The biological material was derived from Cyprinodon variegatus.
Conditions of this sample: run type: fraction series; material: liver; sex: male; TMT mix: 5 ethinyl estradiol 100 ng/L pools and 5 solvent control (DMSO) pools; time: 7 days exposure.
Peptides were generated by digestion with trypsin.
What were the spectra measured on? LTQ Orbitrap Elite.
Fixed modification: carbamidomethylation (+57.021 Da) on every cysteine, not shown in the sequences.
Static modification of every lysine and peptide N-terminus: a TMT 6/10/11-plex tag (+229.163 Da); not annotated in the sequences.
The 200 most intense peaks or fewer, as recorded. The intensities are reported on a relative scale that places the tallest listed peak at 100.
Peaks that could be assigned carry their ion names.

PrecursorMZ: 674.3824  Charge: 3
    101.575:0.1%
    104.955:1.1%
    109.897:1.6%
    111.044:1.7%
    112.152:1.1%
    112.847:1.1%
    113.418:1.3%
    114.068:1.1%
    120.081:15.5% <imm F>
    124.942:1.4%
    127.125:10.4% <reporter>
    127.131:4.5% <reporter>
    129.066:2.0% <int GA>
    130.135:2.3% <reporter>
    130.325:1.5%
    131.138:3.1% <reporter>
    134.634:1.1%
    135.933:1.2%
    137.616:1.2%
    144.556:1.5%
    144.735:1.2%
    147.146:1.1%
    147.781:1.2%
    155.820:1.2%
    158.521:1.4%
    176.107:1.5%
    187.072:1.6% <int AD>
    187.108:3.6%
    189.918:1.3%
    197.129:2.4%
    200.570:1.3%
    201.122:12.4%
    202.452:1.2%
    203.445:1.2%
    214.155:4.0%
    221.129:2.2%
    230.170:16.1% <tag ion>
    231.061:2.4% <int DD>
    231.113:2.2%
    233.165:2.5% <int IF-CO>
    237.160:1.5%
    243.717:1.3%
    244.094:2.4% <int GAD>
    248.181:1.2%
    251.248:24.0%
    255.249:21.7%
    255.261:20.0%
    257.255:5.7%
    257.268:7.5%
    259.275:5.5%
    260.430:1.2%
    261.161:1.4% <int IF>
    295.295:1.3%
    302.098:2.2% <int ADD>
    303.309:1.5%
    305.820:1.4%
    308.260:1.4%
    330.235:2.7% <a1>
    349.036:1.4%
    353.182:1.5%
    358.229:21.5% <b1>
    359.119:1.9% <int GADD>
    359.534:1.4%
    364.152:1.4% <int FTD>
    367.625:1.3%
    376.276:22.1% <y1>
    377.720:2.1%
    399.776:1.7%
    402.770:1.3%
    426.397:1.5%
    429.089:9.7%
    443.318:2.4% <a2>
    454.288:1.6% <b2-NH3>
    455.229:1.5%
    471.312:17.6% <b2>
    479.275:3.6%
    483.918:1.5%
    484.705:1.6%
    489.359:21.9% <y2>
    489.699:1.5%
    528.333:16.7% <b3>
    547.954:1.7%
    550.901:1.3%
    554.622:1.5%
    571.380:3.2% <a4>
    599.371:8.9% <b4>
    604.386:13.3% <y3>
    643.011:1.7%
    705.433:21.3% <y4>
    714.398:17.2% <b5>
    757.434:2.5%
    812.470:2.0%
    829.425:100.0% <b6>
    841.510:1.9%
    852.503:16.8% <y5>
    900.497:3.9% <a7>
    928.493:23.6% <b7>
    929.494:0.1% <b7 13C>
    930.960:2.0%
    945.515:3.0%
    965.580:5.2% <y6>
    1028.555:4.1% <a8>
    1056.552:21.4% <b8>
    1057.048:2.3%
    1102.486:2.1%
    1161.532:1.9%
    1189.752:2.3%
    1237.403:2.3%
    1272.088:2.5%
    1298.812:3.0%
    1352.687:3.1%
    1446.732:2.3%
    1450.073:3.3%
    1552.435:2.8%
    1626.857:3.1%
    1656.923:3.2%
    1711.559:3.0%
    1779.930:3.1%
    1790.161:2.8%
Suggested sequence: QIGADDVQIFTDIK
Est. probability: 99%
Close rivals: -
PTMs: only the fixed ones
Elemental formula: C85[13C]8H151N19[15N]2O28
Monoisotopic mass: 2020.1247 Da
Intensity explained: 63%
Cleavages seen: 13 of 13
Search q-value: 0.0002
Precursor neutral mass: 2020.125 Da
Residues whose order the peaks leave open: none